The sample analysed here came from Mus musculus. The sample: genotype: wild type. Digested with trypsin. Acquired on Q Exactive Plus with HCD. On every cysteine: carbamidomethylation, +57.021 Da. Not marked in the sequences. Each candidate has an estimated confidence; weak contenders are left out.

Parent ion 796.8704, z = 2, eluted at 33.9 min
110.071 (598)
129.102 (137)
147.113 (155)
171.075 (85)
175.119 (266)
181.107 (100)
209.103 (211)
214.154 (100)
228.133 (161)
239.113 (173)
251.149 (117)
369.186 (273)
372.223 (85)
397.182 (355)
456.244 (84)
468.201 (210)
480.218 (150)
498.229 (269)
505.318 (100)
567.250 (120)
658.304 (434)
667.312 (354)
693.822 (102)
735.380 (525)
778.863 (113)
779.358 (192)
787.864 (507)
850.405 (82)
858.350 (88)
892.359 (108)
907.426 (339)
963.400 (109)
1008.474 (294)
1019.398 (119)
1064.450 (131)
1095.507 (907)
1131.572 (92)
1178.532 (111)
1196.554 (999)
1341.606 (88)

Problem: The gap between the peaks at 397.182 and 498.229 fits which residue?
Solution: The gap comes to 101.047. The residue that fits is threonine (T), residue mass 101.048.

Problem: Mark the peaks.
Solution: 175.119: y1 +R, 735.380: y7, 850.405: y8 +D, 907.426: y9 +G, 1008.474: y10 +T, 1095.507: y11 +S, 1196.554: y12 +T, 667.312: y13++ +H, 397.182: b4, 498.229: b5 +T, 858.350: b9, 658.304: y13-H2O++, 693.822: y14-H2O++, 171.075: b2-H2O, 480.218: b5-H2O, 567.250: b6-H2O, 369.186: a4, 787.864: parent-H2O++, 181.107: int AH-CO, 209.103: int AH, 239.113: int HT, 110.071: immonium H

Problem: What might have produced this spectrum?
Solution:
- TSAHTSTGDGTAMVTR, probability 99%

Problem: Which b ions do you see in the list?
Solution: b4, b5 and b9.